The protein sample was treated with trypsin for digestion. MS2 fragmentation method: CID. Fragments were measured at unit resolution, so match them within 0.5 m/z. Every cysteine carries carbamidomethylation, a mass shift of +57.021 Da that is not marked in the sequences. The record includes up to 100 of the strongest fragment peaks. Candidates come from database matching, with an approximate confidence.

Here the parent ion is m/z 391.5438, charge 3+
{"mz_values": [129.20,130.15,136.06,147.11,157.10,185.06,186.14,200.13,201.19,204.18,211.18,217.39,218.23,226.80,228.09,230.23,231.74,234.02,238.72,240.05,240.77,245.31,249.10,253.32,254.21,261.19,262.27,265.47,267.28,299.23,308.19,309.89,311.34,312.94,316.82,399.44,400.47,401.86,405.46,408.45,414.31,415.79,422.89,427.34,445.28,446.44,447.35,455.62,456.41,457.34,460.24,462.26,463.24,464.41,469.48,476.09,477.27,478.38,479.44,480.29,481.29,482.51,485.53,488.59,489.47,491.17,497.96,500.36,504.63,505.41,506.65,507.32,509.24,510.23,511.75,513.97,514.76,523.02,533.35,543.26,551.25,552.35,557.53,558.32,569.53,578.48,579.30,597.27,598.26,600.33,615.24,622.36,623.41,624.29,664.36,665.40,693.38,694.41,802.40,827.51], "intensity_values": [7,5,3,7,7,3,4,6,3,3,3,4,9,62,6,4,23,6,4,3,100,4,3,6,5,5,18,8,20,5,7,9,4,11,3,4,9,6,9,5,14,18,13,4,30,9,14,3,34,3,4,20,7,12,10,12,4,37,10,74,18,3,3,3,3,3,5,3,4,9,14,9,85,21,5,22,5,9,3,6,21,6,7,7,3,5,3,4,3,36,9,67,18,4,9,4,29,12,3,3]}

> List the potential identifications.
RADHALYQAK
Chance of being right: 99%

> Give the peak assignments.
ion	m/z
y1	147.11
y2	218.23
y4	509.24
y5	622.36
y6	693.38
y7 2+	415.79
b2	228.09
b4	480.29
b4 2+	240.77
b5	551.25
b6	664.36
b7	827.51
b7 2+	414.31
b8 2+	478.38
b9 2+	513.97
y8-H2O 2+	464.41
b4-H2O	462.26
b5-H2O 2+	267.28
b8-H2O 2+	469.48
immonium Y	136.06
b4 13C	481.29
y4 13C	510.23
b5 13C	552.35
y5 13C	623.41
b6 13C	665.40
y6 13C	694.41

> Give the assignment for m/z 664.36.
Ion: b6. m/z: 664.36. Corresponds to the first 6 residues (RADHAL), charge 1+.

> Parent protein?
diguanylate cyclase (pleD, Q6MQU2, Bdellovibrio bacteriovorus), residues 302 to 311.

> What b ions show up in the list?
b2, b4, b5, b6, b7, b8 and b9.

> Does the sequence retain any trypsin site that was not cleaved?
Yes, 1: after R1.